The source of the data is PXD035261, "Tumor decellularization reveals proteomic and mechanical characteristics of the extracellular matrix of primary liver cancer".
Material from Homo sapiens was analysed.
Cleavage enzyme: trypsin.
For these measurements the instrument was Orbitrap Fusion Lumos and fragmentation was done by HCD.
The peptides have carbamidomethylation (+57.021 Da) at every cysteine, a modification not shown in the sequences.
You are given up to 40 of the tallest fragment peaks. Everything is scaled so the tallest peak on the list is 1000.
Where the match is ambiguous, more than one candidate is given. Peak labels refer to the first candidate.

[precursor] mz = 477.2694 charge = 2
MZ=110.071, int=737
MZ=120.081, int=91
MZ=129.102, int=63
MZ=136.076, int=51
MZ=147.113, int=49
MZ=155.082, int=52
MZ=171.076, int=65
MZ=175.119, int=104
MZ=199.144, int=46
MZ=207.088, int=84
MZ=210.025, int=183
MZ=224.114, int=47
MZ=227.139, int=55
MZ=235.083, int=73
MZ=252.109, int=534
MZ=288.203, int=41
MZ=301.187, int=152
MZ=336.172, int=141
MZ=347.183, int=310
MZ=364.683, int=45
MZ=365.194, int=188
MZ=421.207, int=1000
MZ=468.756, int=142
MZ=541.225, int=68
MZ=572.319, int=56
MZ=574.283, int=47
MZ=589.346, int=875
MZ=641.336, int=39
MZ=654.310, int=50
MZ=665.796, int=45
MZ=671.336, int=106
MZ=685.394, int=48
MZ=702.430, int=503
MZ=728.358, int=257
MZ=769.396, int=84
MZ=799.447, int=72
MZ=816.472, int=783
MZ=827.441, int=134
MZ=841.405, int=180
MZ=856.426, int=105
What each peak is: y(5) (589.346) | y(7) (816.472) | immonium H (110.071) | b(2) (252.109) | y(6) (702.430) | b(3)-H2O (347.183) | b(3) (365.194) | parent-NH3^2 (468.756) | y(1) (175.119) | immonium F (120.081) | b(2)-NH3 (235.083) | y(7)-NH3 (799.447) | y(5)-NH3 (572.319) | int. PG (155.082) | a(2) (224.114)
Proposed peptides:
#1 HNLPGLFR [very strong]
Error: -0.0 ppm
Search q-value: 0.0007
From protein: Fibrillin-1 (FBN1, P35555)
Residues: 1462-1469
Species: Homo sapiens
Stretches of unproven order: P4-F7